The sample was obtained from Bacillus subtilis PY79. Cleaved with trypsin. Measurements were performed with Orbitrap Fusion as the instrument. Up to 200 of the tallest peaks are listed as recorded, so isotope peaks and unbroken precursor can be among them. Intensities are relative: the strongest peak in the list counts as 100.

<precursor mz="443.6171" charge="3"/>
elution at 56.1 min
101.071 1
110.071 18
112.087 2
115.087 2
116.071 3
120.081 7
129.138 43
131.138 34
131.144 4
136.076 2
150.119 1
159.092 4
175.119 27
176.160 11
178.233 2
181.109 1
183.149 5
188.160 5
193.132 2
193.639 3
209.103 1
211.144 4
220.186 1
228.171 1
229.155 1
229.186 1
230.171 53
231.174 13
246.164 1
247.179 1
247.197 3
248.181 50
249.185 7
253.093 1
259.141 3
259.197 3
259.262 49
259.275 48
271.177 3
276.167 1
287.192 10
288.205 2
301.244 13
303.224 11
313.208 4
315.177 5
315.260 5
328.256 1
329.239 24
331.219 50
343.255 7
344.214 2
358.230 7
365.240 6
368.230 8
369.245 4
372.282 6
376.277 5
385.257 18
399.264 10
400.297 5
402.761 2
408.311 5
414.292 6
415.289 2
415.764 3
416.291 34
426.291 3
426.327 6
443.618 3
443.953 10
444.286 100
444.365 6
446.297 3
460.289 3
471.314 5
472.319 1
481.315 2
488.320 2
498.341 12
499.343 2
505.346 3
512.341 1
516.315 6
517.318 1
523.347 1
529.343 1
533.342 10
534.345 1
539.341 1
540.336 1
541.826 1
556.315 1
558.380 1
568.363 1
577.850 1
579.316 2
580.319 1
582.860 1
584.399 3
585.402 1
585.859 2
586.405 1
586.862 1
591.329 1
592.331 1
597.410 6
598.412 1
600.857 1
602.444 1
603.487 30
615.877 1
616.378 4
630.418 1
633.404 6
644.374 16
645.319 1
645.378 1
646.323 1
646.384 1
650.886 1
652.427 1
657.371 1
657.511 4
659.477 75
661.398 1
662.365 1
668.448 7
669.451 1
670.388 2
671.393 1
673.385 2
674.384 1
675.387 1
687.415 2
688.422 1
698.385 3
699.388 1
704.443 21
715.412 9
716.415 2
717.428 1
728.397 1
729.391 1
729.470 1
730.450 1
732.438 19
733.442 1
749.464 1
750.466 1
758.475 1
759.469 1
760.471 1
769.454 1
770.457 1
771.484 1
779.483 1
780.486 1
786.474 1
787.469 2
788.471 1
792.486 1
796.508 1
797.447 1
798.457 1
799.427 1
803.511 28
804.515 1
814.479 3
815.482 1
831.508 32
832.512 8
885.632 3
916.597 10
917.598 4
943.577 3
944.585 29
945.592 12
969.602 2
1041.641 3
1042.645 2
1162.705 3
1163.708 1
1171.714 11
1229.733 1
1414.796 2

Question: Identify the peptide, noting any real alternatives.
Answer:
1. [TMT6plex]-RFQAVLPLR: 99%

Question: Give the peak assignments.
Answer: 101.07 -> imm. Q; 112.09 -> imm. R-NH3; 120.08 -> imm. F; 129.14 -> reporter; 131.14 -> reporter; 131.14 -> reporter; 175.12 -> y1; 193.13 -> y3^2+; 193.64 -> b1^2+; 230.17 -> intact tag; 231.17 -> intact tag M+1; 271.18 -> y2-NH3; 288.21 -> y2; 368.23 -> y3-NH3; 385.26 -> y3; 443.62 -> precursor^3+; 481.32 -> y4-NH3; 498.34 -> y4; 499.34 -> y4 M+1; 505.35 -> a2; 516.32 -> b2-NH3; 517.32 -> b2-NH3 M+1; 533.34 -> b2; 534.35 -> b2 M+1; 597.41 -> y5; 598.41 -> y5 M+1; 633.40 -> a3; 644.37 -> b3-NH3; 645.38 -> b3-NH3 M+1; 646.38 -> b3-NH3 M+2; 661.40 -> b3; 668.45 -> y6; 669.45 -> y6 M+1; 704.44 -> a4; 715.41 -> b4-NH3; 716.42 -> b4-NH3 M+1; 732.44 -> b4; 733.44 -> b4 M+1; 779.48 -> y7-NH3; 780.49 -> y7-NH3 M+1; 796.51 -> y7; 803.51 -> a5; 804.52 -> a5 M+1; 814.48 -> b5-NH3; 815.48 -> b5-NH3 M+1; 831.51 -> b5; 832.51 -> b5 M+1; 916.60 -> a6; 917.60 -> a6 M+1; 943.58 -> y8; 944.59 -> b6; 945.59 -> b6 M+1; 1041.64 -> b7; 1042.65 -> b7 M+1

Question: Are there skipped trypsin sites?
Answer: After R1; 1 in total.